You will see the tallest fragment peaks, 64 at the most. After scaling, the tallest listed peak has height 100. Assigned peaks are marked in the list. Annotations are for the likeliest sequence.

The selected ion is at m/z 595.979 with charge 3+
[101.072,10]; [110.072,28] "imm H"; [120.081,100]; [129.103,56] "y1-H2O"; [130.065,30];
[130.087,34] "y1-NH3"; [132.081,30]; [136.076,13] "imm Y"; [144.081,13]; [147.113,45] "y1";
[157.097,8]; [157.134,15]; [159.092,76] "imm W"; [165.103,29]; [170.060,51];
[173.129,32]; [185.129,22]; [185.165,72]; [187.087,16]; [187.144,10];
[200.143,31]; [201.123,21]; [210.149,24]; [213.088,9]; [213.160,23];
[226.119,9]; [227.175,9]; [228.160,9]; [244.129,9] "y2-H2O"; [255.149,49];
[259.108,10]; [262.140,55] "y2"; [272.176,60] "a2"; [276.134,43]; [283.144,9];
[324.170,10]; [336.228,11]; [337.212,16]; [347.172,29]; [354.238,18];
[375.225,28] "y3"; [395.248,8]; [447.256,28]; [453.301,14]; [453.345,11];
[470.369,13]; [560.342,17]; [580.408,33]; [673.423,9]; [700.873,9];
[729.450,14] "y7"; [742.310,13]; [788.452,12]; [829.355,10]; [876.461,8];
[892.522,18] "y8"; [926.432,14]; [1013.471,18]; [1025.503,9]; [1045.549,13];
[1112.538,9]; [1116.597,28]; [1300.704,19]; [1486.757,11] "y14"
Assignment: WLSPDGTHYALAVLDK
Est. probability: 0.90
Could also be: none found
Modified residues: none | Chemical formula: C83H124N20O24 | Theoretical neutral mass: 1784.9097 Da | Intensity explained: 29% | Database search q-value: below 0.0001 | From protein: Lipoprotein LPP20-like domain-containing protein (FUT82_13785, A0A0B7GUR4) | Protein positions: 125-140
Probably co-isolated: LVFQALAEQDLLGKDK (3+), giving b2 213.16, y4 447.26, y5 560.34, y6 673.42, y7 788.45, y9 1045.55, y10 1116.60, y12 1300.70

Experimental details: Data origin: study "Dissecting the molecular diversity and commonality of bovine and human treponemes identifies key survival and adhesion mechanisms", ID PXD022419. Sample details: material: cell pellet. Proteolysis: trypsin. What were the spectra measured on? Q Exactive.